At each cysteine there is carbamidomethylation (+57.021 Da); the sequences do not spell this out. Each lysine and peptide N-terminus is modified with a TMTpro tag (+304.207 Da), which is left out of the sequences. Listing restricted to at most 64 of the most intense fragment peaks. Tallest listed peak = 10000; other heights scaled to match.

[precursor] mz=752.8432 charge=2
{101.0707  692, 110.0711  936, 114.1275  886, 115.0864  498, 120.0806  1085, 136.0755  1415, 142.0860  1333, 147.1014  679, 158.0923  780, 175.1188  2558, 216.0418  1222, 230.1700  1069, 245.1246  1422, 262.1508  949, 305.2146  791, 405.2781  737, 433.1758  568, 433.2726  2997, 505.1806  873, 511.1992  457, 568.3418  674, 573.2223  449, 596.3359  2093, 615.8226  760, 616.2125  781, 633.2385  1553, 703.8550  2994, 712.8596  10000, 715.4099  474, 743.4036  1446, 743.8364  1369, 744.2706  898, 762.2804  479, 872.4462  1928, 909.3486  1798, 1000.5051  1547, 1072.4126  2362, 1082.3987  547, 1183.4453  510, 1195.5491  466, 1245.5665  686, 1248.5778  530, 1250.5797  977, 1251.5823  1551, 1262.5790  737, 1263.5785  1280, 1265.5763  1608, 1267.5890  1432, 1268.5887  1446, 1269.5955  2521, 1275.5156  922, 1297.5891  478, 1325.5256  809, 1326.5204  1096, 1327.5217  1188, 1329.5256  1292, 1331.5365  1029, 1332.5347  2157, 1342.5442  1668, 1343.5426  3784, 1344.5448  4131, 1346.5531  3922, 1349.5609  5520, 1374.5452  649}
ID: QYFEQY(+79.97)SR
Chance of being right: 99%
PTMs: phosphorylation on Y6; Formula: C59[13C]7H95N14[15N]2O22P; Bond coverage: 7 of 7; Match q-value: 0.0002; Protein: Tight junction protein 1 (TJP1, Q07157); Residues: 1190-1197; Protein's organism: Homo sapiens; Order not fixed by the main ion series: none
Peak labels: 101.0707: immonium Q; 120.0806: immonium F; 136.0755: immonium Y; 158.0923: y1-NH3+; 175.1188: y1+; 216.0418: immonium Y(ph); 245.1246: y2-NH3+; 262.1508: y2+; 305.2146: whole tag; 405.2781: a1+; 433.2726: b1+; 505.1806: y3+; 568.3418: a2+; 596.3359: b2+; 616.2125: y4-NH3+; 633.2385: y4+; 703.8550: parent-H3PO4++; 715.4099: a3+; 743.4036: b3+; 743.8364: parent-H2O++; 744.2706: y5-H2O+; 762.2804: y5+; 872.4462: b4+; 909.3486: y6+; 1000.5051: b5+; 1072.4126: y7+

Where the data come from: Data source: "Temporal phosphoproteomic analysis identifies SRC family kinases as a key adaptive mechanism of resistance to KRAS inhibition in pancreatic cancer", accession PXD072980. In terms of species, the sample is from Homo sapiens. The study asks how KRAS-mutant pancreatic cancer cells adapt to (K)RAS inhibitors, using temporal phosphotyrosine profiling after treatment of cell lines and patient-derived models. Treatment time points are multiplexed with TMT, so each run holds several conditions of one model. Tryptic peptides TMT-labelled and pooled; phosphotyrosine immunoprecipitation (4G10, PT66) then Fe-NTA cleanup; C18 capillary nanoLC, DDA on Orbitrap Exploris 480; crude total peptides run on Q Exactive Plus for channel normalisation. Sample conditions: material: pancreatic cancer cells. Proteolysis: trypsin. Fragment spectra were generated by HCD and measured on Orbitrap Exploris 480.